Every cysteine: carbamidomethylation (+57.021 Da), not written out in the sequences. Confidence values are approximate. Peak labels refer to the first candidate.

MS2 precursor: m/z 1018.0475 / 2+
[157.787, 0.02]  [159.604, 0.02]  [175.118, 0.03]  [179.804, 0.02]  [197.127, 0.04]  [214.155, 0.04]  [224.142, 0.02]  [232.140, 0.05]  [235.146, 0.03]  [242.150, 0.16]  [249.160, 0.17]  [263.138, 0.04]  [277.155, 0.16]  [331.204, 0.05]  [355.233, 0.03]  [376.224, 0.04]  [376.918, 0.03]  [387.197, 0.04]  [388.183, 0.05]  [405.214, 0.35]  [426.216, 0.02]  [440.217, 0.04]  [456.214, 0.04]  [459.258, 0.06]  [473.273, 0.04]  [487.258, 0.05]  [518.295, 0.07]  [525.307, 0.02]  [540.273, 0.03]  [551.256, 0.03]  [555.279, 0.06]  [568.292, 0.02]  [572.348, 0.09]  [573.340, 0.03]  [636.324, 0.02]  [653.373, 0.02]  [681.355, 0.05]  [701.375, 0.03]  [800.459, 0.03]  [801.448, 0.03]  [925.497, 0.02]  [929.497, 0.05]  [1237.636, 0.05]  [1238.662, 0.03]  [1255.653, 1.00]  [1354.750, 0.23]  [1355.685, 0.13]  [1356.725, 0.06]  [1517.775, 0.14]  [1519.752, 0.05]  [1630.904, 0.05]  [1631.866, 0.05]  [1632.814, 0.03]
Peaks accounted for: 175.118 = y1 +R | 232.140 = y2 +G | 331.204 = y3 +V | 572.348 = y5 +QL | 800.459 = y7 +VE | 929.497 = y8 +E | 1255.653 = y11 +PTQ | 1354.750 = y12 +V | 1517.775 = y13 +Y | 1630.904 = y14 +L | 277.155 = b2 +YL | 405.214 = b3 +Q | 518.295 = b4 +L | 681.355 = b5 +Y | 1237.636 = y11-H2O | 387.197 = b3-H2O | 388.183 = b3-NH3 | 249.160 = a2 | 197.127 = internal VP | 214.155 = internal LQ-CO | 242.150 = internal LQ | 263.138 = internal YV | 355.233 = internal LQL | 473.273 = internal LYVP
Putative peptide: YLQLYVPTQEVEQLVGR 99%
Monoisotopic mass: 2034.0786 Da | Precursor error: +0.9 ppm | Bonds covered: 11 of 16 | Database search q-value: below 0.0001 | Precursor neutral mass: 2034.080 Da

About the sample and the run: organism=Streptococcus pneumoniae TIGR4. The protein sample was treated with trypsin for digestion. Instrument used: Q Exactive HF.